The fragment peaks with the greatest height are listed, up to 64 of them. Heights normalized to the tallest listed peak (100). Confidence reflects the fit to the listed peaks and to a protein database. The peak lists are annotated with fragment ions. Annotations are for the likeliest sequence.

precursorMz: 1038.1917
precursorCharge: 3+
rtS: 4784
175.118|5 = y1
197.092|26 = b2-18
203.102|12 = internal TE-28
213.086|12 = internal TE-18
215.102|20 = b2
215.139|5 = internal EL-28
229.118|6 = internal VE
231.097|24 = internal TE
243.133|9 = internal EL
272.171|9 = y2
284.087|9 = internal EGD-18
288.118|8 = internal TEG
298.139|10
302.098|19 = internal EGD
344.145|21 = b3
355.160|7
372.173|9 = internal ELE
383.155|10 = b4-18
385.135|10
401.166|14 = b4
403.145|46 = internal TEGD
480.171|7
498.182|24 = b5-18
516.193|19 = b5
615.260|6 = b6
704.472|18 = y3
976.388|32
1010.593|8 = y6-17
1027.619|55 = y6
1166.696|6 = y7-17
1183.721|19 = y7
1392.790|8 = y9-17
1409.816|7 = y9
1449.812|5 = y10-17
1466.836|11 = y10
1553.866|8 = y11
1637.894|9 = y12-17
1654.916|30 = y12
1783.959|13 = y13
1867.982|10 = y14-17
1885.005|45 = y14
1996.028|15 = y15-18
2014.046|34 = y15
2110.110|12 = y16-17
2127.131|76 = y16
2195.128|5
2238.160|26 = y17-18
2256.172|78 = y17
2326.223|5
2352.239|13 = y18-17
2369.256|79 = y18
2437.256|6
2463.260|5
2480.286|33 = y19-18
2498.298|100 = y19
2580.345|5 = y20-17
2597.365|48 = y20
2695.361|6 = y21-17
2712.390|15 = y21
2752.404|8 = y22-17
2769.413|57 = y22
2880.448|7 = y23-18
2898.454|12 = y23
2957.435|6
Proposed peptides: {"[Acetyl]-ATEGDVELELETETSGPERPPEK[TMTpro]PR": "99%"}
Modified residues: acetylation on the N-terminus and a TMTpro tag on K23 | Chemical formula: C126[13C]7H215N33[15N]2O50 | Matched intensity: 93% | Precursor neutral mass: 3111.553 Da

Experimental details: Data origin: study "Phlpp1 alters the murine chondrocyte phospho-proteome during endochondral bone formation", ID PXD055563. Organism(s): Mus musculus. The sample: material: chondrocytes; extract: total protein (unenriched); fraction: 03. Enzyme used for proteolysis: trypsin. Instrument of acquisition: Orbitrap Fusion Lumos.